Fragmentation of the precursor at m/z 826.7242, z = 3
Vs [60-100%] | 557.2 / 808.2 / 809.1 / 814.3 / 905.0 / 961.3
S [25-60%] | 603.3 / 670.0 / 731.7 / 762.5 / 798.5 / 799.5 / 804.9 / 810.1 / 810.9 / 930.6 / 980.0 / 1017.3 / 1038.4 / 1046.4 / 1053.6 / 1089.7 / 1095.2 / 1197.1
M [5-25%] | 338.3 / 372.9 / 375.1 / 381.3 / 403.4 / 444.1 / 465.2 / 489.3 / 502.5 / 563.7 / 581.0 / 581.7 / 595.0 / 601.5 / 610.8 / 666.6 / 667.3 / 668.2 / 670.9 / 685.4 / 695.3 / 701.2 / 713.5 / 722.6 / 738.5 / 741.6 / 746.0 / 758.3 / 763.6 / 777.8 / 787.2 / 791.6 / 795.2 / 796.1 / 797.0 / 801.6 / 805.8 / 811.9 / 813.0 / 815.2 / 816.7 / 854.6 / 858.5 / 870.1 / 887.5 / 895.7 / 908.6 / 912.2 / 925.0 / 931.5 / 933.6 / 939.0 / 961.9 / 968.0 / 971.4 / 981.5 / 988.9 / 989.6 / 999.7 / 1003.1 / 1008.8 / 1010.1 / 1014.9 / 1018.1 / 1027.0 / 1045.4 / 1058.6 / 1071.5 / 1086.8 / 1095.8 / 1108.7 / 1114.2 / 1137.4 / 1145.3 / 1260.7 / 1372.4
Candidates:
- DDAAAILEAFQQC[Carbamidomethyl]NN[Deamidated]GGTVVLDR (85%)
- DDAAAILEAFQQC[Carbamidomethyl]N[Deamidated]NGGTVVLDR (10%)
PTMs: carbamidomethylation on C13 and deamidation on N15
Monoisotopic mass: 2477.1493 Da
Protein match: galacturonan 1,4-alpha-galacturonidase (BN1708_007441, A0A0G4MTP7)
Residues: 68-90
Taxon: Verticillium longisporum
Measured neutral mass: 2477.151 Da
Order taken from the database: D1-A4, E8-A9, N14-T18, D22-R23
Matched peaks, taking the likeliest candidate:
372.9: b4
444.1: b5
557.2: b6
601.5: y5
603.3: y11++
667.3: y12++
670.0: b7
670.9: b7 iso1
804.9: y14++
905.0: y16++
961.3: y17++
988.9: b19++
1017.3: b10
1038.4: b20++
1045.4: y10
1053.6: y19++
1095.2: b21++

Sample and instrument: The sample was obtained from Verticillium longisporum. The digesting enzyme was trypsin. Precursors were fragmented using CID; instrument: LTQ Orbitrap Velos. Fragments were measured at unit resolution, so match them within 0.5 m/z.